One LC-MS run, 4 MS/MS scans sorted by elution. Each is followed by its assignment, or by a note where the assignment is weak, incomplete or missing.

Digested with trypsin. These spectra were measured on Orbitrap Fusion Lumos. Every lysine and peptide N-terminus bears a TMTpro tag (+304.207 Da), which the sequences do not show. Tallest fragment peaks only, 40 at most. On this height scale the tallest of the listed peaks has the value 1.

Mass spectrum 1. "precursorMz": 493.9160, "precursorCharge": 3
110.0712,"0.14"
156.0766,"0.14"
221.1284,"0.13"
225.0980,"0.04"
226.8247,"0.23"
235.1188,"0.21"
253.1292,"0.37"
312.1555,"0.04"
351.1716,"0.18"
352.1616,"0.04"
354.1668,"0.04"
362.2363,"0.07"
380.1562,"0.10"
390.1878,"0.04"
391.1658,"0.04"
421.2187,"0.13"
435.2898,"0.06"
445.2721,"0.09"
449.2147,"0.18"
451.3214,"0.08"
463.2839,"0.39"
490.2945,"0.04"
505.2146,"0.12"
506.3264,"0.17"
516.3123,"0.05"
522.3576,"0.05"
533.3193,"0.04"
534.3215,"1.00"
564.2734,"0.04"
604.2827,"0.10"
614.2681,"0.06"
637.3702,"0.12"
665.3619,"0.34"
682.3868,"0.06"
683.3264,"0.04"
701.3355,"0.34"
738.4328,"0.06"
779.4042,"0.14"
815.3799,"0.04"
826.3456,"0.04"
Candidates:
* GTAMNPVDHPH (almost certain)
Modified residues: only the fixed ones
Calculated monoisotopic mass: 1478.7261 Da
Intensity explained: 79%
What each peak is:
* 110.07 = imm(H)
* 156.08 = y1
* 235.12 = y2-H2O
* 253.13 = y2
* 312.16 = internal-PVD
* 351.17 = y6 2+
* 352.16 = internal-VDH
* 362.24 = b1
* 390.19 = y3
* 435.29 = a2
* 445.27 = b2-H2O
* 449.21 = internal-PVDH
* 463.28 = b2
* 505.21 = y4
* 506.33 = a3
* 516.31 = b3-H2O
* 534.32 = b3
* 604.28 = y5
* 637.37 = a4
* 665.36 = b4
* 683.33 = y6-H2O
* 701.34 = y6
* 779.40 = b5
* 815.38 = y7

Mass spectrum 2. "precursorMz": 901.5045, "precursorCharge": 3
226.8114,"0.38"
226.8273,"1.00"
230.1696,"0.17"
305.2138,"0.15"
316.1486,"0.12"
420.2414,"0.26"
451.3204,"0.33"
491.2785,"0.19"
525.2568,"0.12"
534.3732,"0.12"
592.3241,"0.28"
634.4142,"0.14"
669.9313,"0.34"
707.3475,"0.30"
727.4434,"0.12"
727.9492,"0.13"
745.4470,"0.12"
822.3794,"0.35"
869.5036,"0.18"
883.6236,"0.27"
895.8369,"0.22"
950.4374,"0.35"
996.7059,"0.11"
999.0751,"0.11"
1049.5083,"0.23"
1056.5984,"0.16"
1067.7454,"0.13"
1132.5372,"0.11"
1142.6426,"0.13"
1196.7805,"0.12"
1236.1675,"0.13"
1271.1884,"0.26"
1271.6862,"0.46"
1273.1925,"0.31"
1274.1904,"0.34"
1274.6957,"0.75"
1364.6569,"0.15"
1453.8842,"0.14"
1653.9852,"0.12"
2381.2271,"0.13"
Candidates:
* DATN(+0.98)DQVTVDAAEAIKK (highly likely)
Modified residues: deamidation on N4
Calculated monoisotopic mass: 2701.4956 Da
Intensity explained: 50%
What each peak is:
* 305.21 = intact tag
* 316.15 = internal-TVD
* 420.24 = b1
* 451.32 = y1
* 491.28 = b2
* 534.37 = y4 2+
* 592.32 = b3
* 634.41 = y6 2+
* 669.93 = y7 2+
* 707.35 = b4
* 727.44 = y8 2+
* 727.95 = y8 2+ 13C
* 822.38 = b5
* 883.62 = y2
* 895.84 = precursor-NH3 3+
* 950.44 = b6
* 996.71 = y3
* 1049.51 = b7
* 1067.75 = y4
* 1132.54 = b8-H2O
* 1196.78 = y5
* 1364.66 = b10
* 1453.88 = y8
* 1653.99 = y10

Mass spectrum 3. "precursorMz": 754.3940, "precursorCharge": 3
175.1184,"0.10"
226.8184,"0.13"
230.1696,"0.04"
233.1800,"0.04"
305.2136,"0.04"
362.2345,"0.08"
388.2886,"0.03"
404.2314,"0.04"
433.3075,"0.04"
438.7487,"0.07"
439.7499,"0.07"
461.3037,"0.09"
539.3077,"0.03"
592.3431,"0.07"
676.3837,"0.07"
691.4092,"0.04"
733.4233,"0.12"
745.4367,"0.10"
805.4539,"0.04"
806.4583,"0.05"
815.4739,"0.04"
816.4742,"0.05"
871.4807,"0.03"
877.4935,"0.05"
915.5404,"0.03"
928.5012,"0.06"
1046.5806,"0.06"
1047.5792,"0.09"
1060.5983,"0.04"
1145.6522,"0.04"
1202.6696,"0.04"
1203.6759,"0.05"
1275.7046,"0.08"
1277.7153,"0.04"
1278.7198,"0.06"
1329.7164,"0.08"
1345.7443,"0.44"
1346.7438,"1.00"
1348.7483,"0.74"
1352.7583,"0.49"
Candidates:
* EIELEDKFENMGAQ (about even)
What each peak is:
* 305.21 = intact tag
* 676.38 = b3
* 733.42 = b7 2+
* 871.48 = b9 2+
* 928.50 = b10 2+

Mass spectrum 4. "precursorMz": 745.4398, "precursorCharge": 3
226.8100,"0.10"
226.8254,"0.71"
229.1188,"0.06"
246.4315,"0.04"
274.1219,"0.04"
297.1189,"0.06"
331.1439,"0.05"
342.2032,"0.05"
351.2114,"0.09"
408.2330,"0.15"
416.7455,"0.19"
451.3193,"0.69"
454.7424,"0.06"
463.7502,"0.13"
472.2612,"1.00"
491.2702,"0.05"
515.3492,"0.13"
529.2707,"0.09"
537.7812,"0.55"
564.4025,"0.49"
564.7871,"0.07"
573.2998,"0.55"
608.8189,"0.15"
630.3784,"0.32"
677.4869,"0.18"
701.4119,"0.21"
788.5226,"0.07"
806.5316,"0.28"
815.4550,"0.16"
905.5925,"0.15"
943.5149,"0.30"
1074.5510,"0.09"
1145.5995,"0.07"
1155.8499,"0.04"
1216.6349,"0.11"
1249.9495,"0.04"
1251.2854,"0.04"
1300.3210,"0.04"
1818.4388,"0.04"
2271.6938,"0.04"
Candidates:
* PLDANQMAALVELLK (almost certain)
Modified residues: only the fixed ones
Calculated monoisotopic mass: 2233.3001 Da
Intensity explained: 45%
What each peak is:
* 229.12 = internal-LD
* 274.12 = internal-MAA
* 331.14 = internal-QMA
* 342.20 = internal-LVE
* 451.32 = y1
* 515.35 = b2
* 564.40 = y2
* 630.38 = b3
* 677.49 = y3
* 701.41 = b4
* 788.52 = y4-H2O
* 806.53 = y4
* 815.46 = b5
* 905.59 = y5
* 943.51 = b6
* 1074.55 = b7
* 1145.60 = b8
* 1216.63 = b9